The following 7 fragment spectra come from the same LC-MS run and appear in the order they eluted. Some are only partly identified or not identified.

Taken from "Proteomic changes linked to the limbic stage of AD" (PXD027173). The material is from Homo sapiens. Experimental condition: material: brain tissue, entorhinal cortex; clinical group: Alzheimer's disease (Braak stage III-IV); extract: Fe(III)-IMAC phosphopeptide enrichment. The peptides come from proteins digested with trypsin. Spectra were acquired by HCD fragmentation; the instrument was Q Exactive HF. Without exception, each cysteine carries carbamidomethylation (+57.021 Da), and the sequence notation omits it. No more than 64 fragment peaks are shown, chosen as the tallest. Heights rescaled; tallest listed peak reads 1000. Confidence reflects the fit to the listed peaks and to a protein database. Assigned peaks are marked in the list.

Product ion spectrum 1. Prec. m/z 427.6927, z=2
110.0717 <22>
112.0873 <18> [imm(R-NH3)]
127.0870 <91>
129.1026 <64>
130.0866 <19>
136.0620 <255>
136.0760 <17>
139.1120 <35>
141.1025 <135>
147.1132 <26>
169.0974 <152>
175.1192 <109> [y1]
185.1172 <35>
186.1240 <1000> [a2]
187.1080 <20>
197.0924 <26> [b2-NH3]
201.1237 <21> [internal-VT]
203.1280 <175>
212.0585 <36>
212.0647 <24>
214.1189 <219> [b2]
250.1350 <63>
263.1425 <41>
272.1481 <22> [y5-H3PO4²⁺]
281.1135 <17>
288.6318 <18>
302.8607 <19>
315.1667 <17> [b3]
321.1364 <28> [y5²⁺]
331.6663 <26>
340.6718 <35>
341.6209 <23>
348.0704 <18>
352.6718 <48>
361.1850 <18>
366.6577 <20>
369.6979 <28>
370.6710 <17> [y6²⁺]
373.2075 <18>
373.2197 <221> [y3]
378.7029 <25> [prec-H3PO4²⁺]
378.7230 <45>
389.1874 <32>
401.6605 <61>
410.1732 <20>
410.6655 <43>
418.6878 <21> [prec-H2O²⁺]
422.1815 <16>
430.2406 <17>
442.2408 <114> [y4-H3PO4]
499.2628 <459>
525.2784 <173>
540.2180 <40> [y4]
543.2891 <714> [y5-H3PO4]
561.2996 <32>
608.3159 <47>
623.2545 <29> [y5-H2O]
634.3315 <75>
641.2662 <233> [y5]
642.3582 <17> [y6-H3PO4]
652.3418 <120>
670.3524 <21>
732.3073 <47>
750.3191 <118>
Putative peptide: NVTS[Phospho]PTR
Confidence: 0.99
Elemental formula: C31H56N11O15P
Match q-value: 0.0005
Protein's organism: Homo sapiens
Order not fixed by the main ion series: P5-T6

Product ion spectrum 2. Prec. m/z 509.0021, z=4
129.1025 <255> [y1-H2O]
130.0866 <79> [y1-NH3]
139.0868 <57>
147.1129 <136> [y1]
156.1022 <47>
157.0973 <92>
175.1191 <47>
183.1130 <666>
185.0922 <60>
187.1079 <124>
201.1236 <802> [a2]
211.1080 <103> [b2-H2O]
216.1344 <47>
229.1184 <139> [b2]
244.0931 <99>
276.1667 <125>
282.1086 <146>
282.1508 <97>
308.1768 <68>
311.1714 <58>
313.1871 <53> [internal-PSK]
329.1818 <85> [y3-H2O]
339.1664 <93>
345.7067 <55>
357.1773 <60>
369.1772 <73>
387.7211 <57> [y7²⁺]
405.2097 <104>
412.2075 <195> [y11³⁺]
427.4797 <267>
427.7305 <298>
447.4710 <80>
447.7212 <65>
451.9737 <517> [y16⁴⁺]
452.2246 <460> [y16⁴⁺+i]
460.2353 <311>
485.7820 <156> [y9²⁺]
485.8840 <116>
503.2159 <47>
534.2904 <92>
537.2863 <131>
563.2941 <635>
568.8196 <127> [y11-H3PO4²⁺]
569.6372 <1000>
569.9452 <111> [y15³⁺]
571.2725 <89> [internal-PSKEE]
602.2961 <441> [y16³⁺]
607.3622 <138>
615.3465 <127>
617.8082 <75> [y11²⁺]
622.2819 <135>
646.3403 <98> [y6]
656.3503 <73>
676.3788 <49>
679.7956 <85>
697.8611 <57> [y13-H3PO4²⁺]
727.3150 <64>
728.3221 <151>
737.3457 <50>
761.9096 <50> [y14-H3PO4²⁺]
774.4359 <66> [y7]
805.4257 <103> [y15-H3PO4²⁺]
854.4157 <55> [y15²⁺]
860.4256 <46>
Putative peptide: EVPSKEEPS[Phospho]PVKAEVAEK
Confidence: 0.99
Elemental formula: C85H142N21O34P
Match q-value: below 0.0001
Protein's organism: Homo sapiens
Order not fixed by the main ion series: E1-V2, S4-E7, P8-S9, P10-V11, A13-E17

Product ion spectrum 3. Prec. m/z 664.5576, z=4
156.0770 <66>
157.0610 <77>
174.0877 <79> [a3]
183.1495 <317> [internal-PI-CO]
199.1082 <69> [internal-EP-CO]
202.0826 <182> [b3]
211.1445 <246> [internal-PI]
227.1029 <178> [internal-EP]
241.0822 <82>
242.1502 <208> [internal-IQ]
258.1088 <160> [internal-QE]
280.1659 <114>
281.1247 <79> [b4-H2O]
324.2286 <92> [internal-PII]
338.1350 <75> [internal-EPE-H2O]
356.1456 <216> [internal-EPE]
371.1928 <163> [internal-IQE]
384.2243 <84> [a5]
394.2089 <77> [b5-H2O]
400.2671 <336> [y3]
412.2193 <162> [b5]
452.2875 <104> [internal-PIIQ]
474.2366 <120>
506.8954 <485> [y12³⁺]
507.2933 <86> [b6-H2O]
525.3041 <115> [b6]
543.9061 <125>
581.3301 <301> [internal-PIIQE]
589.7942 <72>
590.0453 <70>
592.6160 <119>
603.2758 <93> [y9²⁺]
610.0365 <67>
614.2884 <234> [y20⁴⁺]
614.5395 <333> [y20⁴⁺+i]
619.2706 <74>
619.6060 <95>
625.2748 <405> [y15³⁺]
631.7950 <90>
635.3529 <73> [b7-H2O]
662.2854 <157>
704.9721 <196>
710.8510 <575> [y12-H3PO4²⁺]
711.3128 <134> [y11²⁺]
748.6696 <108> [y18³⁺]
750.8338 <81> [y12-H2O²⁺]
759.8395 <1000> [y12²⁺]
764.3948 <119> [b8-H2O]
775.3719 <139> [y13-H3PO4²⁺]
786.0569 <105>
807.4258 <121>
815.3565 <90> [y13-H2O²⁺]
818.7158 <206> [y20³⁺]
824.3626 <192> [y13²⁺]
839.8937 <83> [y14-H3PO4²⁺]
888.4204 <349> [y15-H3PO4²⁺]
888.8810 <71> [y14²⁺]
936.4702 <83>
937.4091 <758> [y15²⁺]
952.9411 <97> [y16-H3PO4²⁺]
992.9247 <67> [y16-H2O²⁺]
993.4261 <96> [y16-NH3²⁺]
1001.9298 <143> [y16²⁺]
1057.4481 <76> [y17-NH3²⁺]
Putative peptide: GGSPIIQEPEEPSEHREESS[Phospho]PRK
Confidence: 0.90
Runners-up: GGSPIIQEPEEPSEHREES[Phospho]SPRK [0.10]
Localization is not certain.
Elemental formula: C107H172N33O44P
Protein's organism: Homo sapiens
Order not fixed by the main ion series: G1-S3, P4-I5, S13-E14, H15-S20, P21-K23

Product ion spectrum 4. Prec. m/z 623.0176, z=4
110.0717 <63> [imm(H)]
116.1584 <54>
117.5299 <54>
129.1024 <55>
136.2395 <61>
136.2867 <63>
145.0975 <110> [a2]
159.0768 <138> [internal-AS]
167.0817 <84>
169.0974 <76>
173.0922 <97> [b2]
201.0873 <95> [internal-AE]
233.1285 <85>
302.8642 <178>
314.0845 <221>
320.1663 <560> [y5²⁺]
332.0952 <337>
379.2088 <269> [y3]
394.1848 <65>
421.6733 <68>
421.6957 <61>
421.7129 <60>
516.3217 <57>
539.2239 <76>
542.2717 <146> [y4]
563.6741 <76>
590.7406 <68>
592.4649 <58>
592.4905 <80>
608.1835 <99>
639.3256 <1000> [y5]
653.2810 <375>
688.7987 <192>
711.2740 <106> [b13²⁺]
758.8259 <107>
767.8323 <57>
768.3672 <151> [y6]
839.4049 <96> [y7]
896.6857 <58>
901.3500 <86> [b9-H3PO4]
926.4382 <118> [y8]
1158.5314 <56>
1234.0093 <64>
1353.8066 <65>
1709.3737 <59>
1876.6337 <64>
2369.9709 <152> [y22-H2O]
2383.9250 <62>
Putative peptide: TATCHSSSS[Phospho]PPIDAASAEPYGFR
Confidence: 0.45
Runners-up: TATCHSSS[Phospho]SPPIDAASAEPYGFR [0.15]; TATCHSS[Phospho]SSPPIDAASAEPYGFR [0.10]; TATCHS[Phospho]SSSPPIDAASAEPYGFR [0.10]; none of these [0.20]
Localization is not certain.

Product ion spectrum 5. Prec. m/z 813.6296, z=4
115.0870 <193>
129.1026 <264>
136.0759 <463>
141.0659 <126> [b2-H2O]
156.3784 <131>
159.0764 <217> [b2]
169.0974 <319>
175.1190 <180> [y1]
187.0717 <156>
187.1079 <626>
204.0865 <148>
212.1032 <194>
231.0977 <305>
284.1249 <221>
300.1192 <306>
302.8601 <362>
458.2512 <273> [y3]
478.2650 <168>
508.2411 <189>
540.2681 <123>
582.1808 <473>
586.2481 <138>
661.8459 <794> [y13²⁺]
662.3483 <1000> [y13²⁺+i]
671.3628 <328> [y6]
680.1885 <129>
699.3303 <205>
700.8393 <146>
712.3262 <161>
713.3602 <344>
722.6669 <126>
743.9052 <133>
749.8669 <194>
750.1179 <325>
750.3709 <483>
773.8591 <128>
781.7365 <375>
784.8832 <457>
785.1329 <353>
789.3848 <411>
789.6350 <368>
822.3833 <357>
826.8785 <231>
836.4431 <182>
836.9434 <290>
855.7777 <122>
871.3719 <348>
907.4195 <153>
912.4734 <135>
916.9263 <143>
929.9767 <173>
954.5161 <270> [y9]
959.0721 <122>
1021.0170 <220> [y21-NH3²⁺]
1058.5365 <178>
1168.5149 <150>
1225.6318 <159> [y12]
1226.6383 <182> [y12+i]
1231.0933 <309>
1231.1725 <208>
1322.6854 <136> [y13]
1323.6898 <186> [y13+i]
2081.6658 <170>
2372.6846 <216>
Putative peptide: GTPVHT[Phospho]PKES[Phospho]PAGTPNPTPPSSPSVGGVPWR
Confidence: 0.25
Runners-up: GTPVHTPKES[Phospho]PAGT[Phospho]PNPTPPSSPSVGGVPWR [0.10]; GTPVHT[Phospho]PKESPAGT[Phospho]PNPTPPSSPSVGGVPWR [0.10]; GTPVHTPKES[Phospho]PAGTPNPT[Phospho]PPSSPSVGGVPWR [0.05]; none of these [0.50]
Localization is not certain.

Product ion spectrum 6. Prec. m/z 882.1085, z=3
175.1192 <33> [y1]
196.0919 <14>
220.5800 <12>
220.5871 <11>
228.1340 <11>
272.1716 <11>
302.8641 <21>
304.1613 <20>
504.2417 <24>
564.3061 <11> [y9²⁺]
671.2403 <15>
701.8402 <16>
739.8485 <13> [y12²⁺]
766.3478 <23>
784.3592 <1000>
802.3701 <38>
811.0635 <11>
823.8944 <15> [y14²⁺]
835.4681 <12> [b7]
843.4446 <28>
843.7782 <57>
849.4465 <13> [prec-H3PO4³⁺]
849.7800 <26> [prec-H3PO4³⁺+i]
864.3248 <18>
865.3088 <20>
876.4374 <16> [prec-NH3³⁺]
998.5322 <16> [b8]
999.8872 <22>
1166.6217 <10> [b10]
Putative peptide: LTIQEHLYPAPSS[Phospho]PEKEQLLDR
Confidence: 0.45
Runners-up: LTIQEHLYPAPS[Phospho]SPEKEQLLDR [0.10]; none of these [0.45]
Localization is not certain.

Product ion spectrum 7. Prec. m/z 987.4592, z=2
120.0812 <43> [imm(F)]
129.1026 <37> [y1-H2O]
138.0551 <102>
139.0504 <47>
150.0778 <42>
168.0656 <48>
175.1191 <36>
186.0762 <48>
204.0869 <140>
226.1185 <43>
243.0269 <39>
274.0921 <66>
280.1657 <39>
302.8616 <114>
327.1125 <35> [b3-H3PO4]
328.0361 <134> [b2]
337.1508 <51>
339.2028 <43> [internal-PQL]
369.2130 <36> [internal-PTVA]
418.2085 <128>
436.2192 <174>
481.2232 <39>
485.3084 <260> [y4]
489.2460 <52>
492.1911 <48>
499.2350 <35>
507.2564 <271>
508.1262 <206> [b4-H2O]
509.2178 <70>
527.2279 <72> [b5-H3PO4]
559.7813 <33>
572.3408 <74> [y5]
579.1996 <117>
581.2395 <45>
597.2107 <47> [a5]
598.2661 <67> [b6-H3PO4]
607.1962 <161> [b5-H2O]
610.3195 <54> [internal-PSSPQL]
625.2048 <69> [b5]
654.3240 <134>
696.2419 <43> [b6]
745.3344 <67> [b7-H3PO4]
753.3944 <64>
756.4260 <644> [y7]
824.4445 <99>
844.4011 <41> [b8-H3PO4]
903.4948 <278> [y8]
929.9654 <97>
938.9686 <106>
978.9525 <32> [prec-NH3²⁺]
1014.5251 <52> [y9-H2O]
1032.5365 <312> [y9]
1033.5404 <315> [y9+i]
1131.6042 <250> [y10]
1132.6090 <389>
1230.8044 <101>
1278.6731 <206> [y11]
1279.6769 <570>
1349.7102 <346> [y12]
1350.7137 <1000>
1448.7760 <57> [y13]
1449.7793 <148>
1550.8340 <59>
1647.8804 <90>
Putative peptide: CS[Phospho]PTVAFVEFPSSPQLK
Confidence: 0.99
Elemental formula: C86H133N20O29PS
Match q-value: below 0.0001
Protein's organism: Homo sapiens
Order not fixed by the main ion series: C1-S2, P3-T4, P11-S12, P14-K17